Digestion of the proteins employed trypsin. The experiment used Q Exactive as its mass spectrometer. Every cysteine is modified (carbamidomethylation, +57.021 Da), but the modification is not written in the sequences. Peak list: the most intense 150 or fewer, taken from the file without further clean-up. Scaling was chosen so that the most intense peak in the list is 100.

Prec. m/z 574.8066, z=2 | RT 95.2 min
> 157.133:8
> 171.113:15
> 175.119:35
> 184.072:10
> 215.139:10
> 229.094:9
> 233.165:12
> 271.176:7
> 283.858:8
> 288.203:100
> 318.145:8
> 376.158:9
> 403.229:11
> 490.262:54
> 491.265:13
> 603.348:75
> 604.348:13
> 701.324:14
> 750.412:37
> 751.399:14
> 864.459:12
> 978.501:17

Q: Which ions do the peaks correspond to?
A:
288.203 → y(2)
603.348 → y(5)
490.262 → y(4)
750.412 → y(6)
175.119 → y(1)
978.501 → y(8)
171.113 → b(2)
491.265 → y(4) iso1
604.348 → y(5) iso1
864.459 → y(7)
403.229 → y(3)
229.094 → internal NN
271.176 → y(2)-NH3

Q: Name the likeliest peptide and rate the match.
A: GLNNFISDLR [99%]

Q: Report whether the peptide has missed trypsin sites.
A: No, none.

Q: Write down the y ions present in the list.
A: y1, y2, y3, y4, y5, y6, y7 and y8.